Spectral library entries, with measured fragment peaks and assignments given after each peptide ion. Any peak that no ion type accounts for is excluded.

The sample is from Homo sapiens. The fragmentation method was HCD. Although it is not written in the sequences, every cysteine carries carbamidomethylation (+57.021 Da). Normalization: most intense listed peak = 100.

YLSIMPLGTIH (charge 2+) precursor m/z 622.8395
110.072 (5) (imm. H)
136.075 (98) (imm. Y)
156.077 (11) (y1)
173.128 (8) (int(LS-28))
201.123 (18) (int(LS))
249.159 (100) (a2)
269.159 (8) (y2)
277.154 (45) (b2)
346.177 (41) (b3-18)
364.185 (21) (b3)
369.210 (7) (int(PLGT))
427.228 (20) (y4)
459.260 (8) (b4-18)
482.294 (6) (int(PLGTI))
541.312 (5) (y10^2)
637.365 (89) (y6)
768.406 (42) (y7)
881.481 (9) (y8)
968.521 (57) (y9)
Confidence: 99%

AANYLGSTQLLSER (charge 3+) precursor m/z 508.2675
115.087 (13) (a2)
136.076 (6) (imm. Y)
143.082 (15) (b2)
175.119 (18) (y1)
186.088 (3) (int(AN))
199.181 (6) (int(LL-28))
212.103 (8) (int(TQ-18))
227.176 (3) (int(LL))
230.114 (6) (int(TQ))
249.159 (5) (int(YL-28))
250.119 (10) (int(NY-28))
257.125 (12) (b3)
277.153 (3) (int(YL))
278.114 (7) (int(NY))
304.162 (8) (y2)
349.151 (3) (int(ANY))
364.209 (3) (y6-18^2)
373.184 (3) (y3-18)
374.168 (6) (y3-17)
391.194 (81) (y3)
420.187 (11) (b4)
462.236 (3) (int(ANYL))
486.269 (4) (y4-18)
487.252 (6) (y4-17)
504.278 (100) (y4)
516.247 (7) (b5-17)
533.273 (11) (b5)
573.269 (4) (b6-17)
590.295 (4) (b6)
617.363 (64) (y5)
659.311 (3) (b7-18)
660.303 (4) (b7-17)
728.397 (6) (y6-17)
745.424 (13) (y6)
760.361 (3) (b8-18)
888.421 (3) (b9-18)
889.408 (4) (b9-17)
906.431 (6) (b9)
990.520 (7) (y9)
Confidence: 99%

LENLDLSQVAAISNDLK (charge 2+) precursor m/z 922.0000
129.102 (5) (y1-18)
130.086 (7) (y1-17)
147.113 (9) (y1)
200.140 (27) (int(NL-28))
201.124 (7) (int(LS))
215.139 (23) (a2)
228.134 (30) (int(NL))
229.118 (7) (int(LD))
243.134 (30) (b2)
260.196 (11) (y2)
317.109 (8) (int(SND))
343.161 (31) (int(NLD))
357.180 (60) (b3)
472.200 (8) (int(ENLD))
576.299 (69) (y5)
585.287 (24) (b5)
689.379 (29) (y6)
760.421 (39) (y7)
831.454 (74) (y8)
930.524 (53) (y9)
1058.575 (12) (y10)
1145.617 (100) (y11)
1258.692 (30) (y12)
1373.736 (29) (y13)
Confidence: 99%

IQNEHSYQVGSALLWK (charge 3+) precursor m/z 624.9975
110.073 (8) (imm. H)
129.104 (8) (y1-18)
130.088 (6) (y1-17)
136.078 (14) (imm. Y)
147.115 (14) (y1)
159.094 (16) (imm. W)
225.126 (9) (b2-17)
242.153 (21) (b2)
329.186 (7) (int(GSAL))
333.196 (41) (y2)
355.172 (6) (b6^2)
363.144 (5) (int(NEH-18))
381.155 (8) (int(NEH))
436.707 (6) (b7^2)
446.281 (17) (y3)
468.190 (5) (int(NEHS))
500.734 (18) (b8^2)
550.268 (5) (b9^2)
559.368 (12) (y4)
622.299 (9) (b5)
630.410 (9) (y5)
649.304 (4) (b12-17^2)
694.877 (10) (y12^2)
709.327 (9) (b6)
717.440 (16) (y6)
774.461 (100) (y7)
807.908 (12) (y14-17^2)
816.424 (21) (y14^2)
871.942 (36) (y15-17^2)
880.454 (18) (y15^2)
984.565 (6) (y9-17)
1000.463 (31) (b8)
1164.656 (6) (y10)
1251.686 (10) (y11)
Confidence: 99%

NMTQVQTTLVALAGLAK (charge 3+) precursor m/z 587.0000
129.103 (16) (y1-18)
130.087 (5) (y1-17)
143.119 (5) (int(VA-28))
147.113 (12) (y1)
171.113 (9) (int(VA))
201.124 (14) (y2-17)
212.103 (4) (int(TQ-18))
218.096 (30) (a2)
218.150 (18) (y2)
228.135 (5) (int(QV))
230.114 (19) (int(TQ))
242.150 (9) (int(LAG))
246.091 (32) (b2)
313.188 (10) (int(ALAG))
329.183 (8) (int(TQV))
388.257 (31) (y4)
457.186 (4) (b4-18)
459.294 (44) (y5)
475.198 (12) (b4)
572.379 (51) (y6)
574.269 (16) (b5)
643.415 (98) (y7)
702.325 (7) (b6)
742.483 (100) (y8)
785.363 (8) (b7-18)
855.565 (41) (y9)
904.425 (8) (b8)
956.617 (10) (y10)
1057.657 (10) (y11)
1185.729 (4) (y12)
Confidence: 99%